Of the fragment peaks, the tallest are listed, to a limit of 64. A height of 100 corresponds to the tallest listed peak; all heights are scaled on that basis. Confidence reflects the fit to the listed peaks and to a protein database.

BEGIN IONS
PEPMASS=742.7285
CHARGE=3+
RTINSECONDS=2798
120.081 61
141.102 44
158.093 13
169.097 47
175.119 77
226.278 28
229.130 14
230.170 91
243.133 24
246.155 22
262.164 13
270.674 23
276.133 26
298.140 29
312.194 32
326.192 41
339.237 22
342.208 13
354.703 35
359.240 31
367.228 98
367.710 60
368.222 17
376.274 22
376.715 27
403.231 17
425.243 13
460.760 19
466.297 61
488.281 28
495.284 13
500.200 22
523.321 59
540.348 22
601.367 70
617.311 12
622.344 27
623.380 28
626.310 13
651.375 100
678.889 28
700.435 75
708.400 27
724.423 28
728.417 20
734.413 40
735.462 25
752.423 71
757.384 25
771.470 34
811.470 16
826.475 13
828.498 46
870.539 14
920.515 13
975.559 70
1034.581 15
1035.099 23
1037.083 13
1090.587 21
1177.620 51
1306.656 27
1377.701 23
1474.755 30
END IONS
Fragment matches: 175.12 y1 +R, 246.16 y2 +A, 359.24 y3 +I, 488.28 y4 +E, 601.37 y5 +L, 700.44 y6 +V, 828.50 y7 +Q, 975.56 y8 +F, 1090.59 y9 +D, 1177.62 y10 +S, 1306.66 y11 +E, 1377.70 y12 +A, 1474.76 y13 +P, 367.23 b1 +[TMT6plex]-H, 466.30 b2 +V, 523.32 b3 +G, 262.16 b3++, 651.38 b4 +Q, 326.19 b4++, 752.42 b5 +T, 376.72 b5++, 425.24 b6++ +P, 920.52 b7 +A, 460.76 b7++, 626.31 b10++ +ESD, 158.09 y1-NH3, 229.13 y2-NH3, 342.21 y3-NH3, 811.47 y7-NH3, 734.41 b5-H2O, 367.71 b5-H2O++, 617.31 b10-H2O++, 339.24 a1, 623.38 a4, 141.10 PA-CO internal, 169.10 PA internal, 243.13 LE internal, 276.13 FQ internal, 298.14 PAE internal, 500.20 PAESD internal, 120.08 immonium F, 230.17 cleaved tag
Candidate: [TMT6plex]-HVGQTPAESDFQVLEIAR (confidence 0.99)
Molecular formula: C95[13C]4H157N26[15N]O31; Precursor error: -0.3 ppm; Matched intensity: 77%; Backbone bonds with an ion: 17 of 17; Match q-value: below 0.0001; Taxon: Homo sapiens; Order taken from the database: none

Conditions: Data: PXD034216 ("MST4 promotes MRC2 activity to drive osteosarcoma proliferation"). Sample origin: Homo sapiens. Digest: trypsin. The instrument was Orbitrap Fusion, and the fragmentation method was HCD.